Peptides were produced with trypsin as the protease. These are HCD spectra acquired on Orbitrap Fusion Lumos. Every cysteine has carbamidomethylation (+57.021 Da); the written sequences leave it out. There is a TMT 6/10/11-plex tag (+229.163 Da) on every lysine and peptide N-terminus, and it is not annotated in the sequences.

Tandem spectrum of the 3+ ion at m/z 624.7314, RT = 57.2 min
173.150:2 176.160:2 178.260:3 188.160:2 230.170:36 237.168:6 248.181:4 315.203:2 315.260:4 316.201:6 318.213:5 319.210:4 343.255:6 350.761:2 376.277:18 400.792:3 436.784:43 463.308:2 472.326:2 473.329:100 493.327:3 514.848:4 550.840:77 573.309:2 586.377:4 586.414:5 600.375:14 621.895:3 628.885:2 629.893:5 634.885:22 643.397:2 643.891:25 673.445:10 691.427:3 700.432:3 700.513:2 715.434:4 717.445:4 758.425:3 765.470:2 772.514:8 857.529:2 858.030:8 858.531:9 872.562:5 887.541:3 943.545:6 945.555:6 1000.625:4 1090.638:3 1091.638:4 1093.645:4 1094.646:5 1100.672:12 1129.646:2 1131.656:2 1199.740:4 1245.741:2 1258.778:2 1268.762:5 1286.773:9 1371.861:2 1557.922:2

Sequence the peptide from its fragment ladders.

Precursor m/z 624.7314 at 3+ works out to 1871.172 Da neutral mass.

The y-ion series, read from the C-terminus, with a start of 19.018 (water plus a proton):
y1 376.277: +357.259 = K(+229.16)
y2 473.329: +97.052 = P
y3 586.414: +113.085 = L/I
y4 673.445: +87.031 = S
y5 772.514: +99.069 = V
y6 887.541: +115.027 = D
y7 1000.625: +113.084 = L/I
From the last y ion to the whole peptide (MH+): 871.55 = a gap that this step does not resolve

b ladder (N-terminus first), start = proton (1.007):
b1 343.255: +342.248 = L/I with the terminal +229.16
b2 700.513: +357.258 = K(+229.16)
b4 872.562: +172.049 = a gap, perhaps D + G
b6 1100.672: +228.110 = a gap, perhaps D + L/I, or E + V, or M + P
b7 1199.740: +99.068 = V
b8 1286.773: +87.033 = S
Step from the final b ion to the whole peptide (MH+ - H2O): 567.40 = a gap that this step does not resolve

From these steps alone: LK<gap 172.049>LDVSLPK. L stands for leucine or isoleucine, which have the same mass.

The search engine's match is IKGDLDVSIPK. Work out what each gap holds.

172.049 = GD (calculated 172.048)
The peptide's calculated mass is 1871.170 Da.

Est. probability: 0.99
Explained peaks:
  473.329 y2
  550.840 b6^2
  436.784 b4^2
  230.170 tag ion
  643.891 b8^2
  634.885 b8-H2O^2
  376.277 y1
  600.375 b7^2
  1100.672 b6
  673.445 y4
  1286.773 b8
  772.514 y5
  237.168 y2^2
  343.255 b1
  872.562 b4
  1268.762 b8-H2O
  586.414 y3
  315.260 a1
  1199.740 b7
  1000.625 y7
  691.427 b9-H2O^2
  493.327 b5^2
  700.432 b9^2
  887.541 y6
  1258.778 a8
  350.761 b2^2
  643.397 internal KGDL
  765.470 y10^2
  700.513 b2